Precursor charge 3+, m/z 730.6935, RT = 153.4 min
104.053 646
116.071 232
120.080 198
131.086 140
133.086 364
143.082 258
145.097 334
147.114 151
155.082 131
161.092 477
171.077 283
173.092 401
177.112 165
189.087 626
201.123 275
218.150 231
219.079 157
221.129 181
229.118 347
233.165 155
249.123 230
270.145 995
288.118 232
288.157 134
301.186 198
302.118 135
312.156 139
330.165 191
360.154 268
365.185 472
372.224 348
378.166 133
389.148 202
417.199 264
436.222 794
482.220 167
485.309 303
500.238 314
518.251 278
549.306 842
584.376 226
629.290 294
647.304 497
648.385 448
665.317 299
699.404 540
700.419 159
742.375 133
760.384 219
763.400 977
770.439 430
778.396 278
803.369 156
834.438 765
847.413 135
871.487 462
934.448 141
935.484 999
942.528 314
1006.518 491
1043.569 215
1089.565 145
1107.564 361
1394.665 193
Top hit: STVETFISSMTATADVLAM(ox)AK [confident]
Modifications: oxidation on M19
Calculated monoisotopic mass: 2189.0596 Da
Matched intensity: 86%
Backbone bonds with an ion: 16 of 20
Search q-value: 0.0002
Organism: Saccharomyces cerevisiae
Order not shown by the fragments: S1-T2, S8-M10, D15-V16
Explained peaks: 104.053 -> M immonium, 120.080 -> F immonium, 145.097 -> internal TA-CO, 147.114 -> y1, 155.082 -> internal TA-H2O, 161.092 -> a2, 171.077 -> b2-H2O, 173.092 -> internal TA, 189.087 -> b2, 201.123 -> y2-NH3, 218.150 -> y2, 219.079 -> internal SM, 221.129 -> internal TF-CO, 229.118 -> internal VE, 249.123 -> internal TF, 270.145 -> b3-H2O, 288.118 -> internal TAD, 288.157 -> b3, 301.186 -> y3-CH4SO, 312.156 -> internal TVE-H2O, 330.165 -> internal TVE, 360.154 -> internal ETF-H2O, 365.185 -> y3, 372.224 -> y4-CH4SO, 378.166 -> internal ETF, 417.199 -> b4, 436.222 -> y4, 485.309 -> y5-CH4SO, 500.238 -> b5-H2O, 518.251 -> b5, 549.306 -> y5, 584.376 -> y6-CH4SO, 647.304 -> b6-H2O, 665.317 -> b6, 699.404 -> y7-CH4SO, 760.384 -> b7-H2O, 763.400 -> y7, 770.439 -> y8-CH4SO, 778.396 -> b7, 834.438 -> y8, 847.413 -> b8-H2O, 871.487 -> y9-CH4SO, 934.448 -> b9-H2O, 935.484 -> y9, 942.528 -> y10-CH4SO, 1006.518 -> y10, 1043.569 -> y11-CH4SO, 1089.565 -> y11-H2O, 1107.564 -> y11, 1394.665 -> y14-H2O

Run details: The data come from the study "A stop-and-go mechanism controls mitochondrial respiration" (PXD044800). The sample was prepared from Saccharomyces cerevisiae. Sample conditions: material: mitochondria. Digested with trypsin. The experiment used Orbitrap Exploris 480 as its mass spectrometer.